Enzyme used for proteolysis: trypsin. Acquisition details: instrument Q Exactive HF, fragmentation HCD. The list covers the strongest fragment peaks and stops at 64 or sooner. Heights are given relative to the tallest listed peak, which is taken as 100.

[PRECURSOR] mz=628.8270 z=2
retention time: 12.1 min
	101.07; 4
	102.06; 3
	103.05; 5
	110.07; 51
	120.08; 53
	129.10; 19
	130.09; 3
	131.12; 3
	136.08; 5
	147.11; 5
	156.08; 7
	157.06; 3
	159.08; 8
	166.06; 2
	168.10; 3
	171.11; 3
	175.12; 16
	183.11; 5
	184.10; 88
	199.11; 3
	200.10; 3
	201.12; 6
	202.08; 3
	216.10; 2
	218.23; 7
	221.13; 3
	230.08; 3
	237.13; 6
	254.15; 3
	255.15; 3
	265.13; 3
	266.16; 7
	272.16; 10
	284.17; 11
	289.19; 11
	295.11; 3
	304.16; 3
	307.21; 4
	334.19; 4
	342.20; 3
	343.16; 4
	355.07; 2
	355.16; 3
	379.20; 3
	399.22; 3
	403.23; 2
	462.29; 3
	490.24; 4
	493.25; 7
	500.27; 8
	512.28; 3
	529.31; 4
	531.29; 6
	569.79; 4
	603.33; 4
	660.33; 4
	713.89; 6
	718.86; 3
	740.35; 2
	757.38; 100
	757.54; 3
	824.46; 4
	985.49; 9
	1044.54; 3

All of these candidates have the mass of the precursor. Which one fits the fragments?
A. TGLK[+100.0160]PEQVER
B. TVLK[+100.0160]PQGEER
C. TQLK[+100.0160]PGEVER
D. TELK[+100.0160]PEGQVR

Option A. b and y ions that find a matching peak: 12 for A, 4 for B, 3 for C and 1 for D.

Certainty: strong
Annotated peaks: 101.07 -> Imm-Q | 102.06 -> Imm-E | 159.08 -> b2+ | 175.12 -> y1+ | 254.15 -> b3-H2O+ | 272.16 -> b3+ | 304.16 -> y2+ | 355.16 -> PEQ internal | 379.20 -> y6++ | 399.22 -> GLK[+100.0160] internal | 403.23 -> y3+ | 493.25 -> y7++ | 500.27 -> b4+ | 531.29 -> y4+ | 569.79 -> y9-NH3++ | 660.33 -> y5+ | 740.35 -> y6-NH3+ | 757.38 -> y6+ | 985.49 -> y7+